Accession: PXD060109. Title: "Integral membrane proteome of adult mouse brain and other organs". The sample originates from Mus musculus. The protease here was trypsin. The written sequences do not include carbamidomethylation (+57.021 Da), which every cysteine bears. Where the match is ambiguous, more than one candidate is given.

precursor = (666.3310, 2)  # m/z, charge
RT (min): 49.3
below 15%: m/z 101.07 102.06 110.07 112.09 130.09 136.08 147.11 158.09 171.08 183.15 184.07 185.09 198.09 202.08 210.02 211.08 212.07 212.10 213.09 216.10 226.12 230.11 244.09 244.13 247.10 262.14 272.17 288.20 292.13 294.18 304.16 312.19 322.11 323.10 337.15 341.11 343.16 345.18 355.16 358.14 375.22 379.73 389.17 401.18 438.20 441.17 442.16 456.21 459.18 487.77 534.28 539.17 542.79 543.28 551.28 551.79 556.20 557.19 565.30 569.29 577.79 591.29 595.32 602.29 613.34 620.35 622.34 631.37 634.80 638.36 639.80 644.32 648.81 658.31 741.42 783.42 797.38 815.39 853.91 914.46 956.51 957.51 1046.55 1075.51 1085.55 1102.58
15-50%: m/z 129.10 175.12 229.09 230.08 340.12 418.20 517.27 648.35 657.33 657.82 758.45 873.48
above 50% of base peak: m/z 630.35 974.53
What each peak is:
- y1, 175.12
- y2, 304.16
- y3, 418.20
- y4, 517.27
- y5, 630.35
- y6, 758.45
- y6(2+), 379.73
- y7, 873.48
- y8, 974.53
- y8(2+), 487.77
- y9, 1102.58
- y9(2+), 551.79
- y10(2+), 595.32
- b2, 230.08
- b3, 358.14
- b4, 459.18
- b7, 815.39
- b8, 914.46
- y1-NH3, 158.09
- y3-NH3, 401.18
- y6-NH3, 741.42
- y8-H2O, 956.51
- y9-NH3, 1085.55
- y9-H2O(2+), 542.79
- y9-NH3(2+), 543.28
- b2-H2O, 212.07
- b3-H2O, 340.12
- b3-NH3, 341.11
- b4-H2O, 441.17
- b4-NH3, 442.16
- b5-H2O, 556.20
- b5-NH3, 557.19
- b7-H2O, 797.38
- a2, 202.08
- precursor-H2O(2+), 657.33
- precursor-NH3(2+), 657.82
- int(SQ-H2O), 198.09
- int(QT-H2O), 212.10
- int(SQ), 216.10
- int(QT), 230.11
- int(NE), 244.09
- int(DK), 244.13
- int(VNE), 343.16
- int(TDK), 345.18
- immonium Q, 101.07
- immonium E, 102.06
- immonium R-NH3, 112.09
Leading candidate: (+27.99)-NSQTDKLVNER
ID confidence: 85%
Mods: formylation on the N-terminus
Mass error: -0.2 ppm
Share of listed intensity explained: 67%
Source protein: Sodium/potassium-transporting ATPase subunit alpha-2 (Atp1a2, Q6PIE5)
Species: Mus musculus